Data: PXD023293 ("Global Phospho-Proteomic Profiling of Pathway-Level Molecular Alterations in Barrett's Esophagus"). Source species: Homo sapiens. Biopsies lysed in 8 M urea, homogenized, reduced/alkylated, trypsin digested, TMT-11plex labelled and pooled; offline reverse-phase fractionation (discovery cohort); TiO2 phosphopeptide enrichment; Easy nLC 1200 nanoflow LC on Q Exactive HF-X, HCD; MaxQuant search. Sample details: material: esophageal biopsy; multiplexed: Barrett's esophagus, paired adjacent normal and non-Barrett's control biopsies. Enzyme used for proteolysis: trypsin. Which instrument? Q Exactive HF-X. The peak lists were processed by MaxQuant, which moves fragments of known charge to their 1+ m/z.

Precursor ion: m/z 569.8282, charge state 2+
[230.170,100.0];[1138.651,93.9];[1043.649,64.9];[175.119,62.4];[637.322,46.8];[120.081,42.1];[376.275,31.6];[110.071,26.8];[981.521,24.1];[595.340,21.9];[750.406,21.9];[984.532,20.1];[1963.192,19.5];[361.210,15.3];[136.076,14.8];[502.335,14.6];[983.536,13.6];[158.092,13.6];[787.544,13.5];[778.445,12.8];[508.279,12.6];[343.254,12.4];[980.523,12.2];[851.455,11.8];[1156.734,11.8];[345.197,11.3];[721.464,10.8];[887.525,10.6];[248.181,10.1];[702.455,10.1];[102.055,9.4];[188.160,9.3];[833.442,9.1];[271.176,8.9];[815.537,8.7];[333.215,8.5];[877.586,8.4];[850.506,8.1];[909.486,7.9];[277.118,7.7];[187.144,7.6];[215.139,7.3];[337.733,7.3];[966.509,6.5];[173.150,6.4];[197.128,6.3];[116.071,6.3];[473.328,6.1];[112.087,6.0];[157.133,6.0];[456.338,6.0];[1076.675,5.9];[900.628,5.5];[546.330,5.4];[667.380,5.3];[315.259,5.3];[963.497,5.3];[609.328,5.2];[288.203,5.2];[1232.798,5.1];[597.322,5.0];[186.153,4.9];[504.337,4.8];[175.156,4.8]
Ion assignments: 230.170 = tag ion | 1138.651 = precursor | 175.119 = y1 | 637.322 = b3 | 120.081 = Imm-F | 750.406 = b4 | 361.210 = b1 | 502.335 = y4 | 158.092 = y1-NH3 | 778.445 = y6 | 508.279 = b2 | 851.455 = b5 | 102.055 = Imm-E | 833.442 = b5-H2O | 271.176 = y2-NH3 | 333.215 = a1 | 112.087 = Imm-R-NH3 | 609.328 = a3 | 288.203 = y2
Interpretation: [TMT6plex]-MFELTLR
Match probability: 0.98
Modifications: a TMT 6/10/11-plex tag on the N-terminus; Calculated monoisotopic mass: 1137.6419 Da; Precursor error: -0.1 ppm; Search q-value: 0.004; Taxon: Homo sapiens; Precursor neutral mass: 1137.642 Da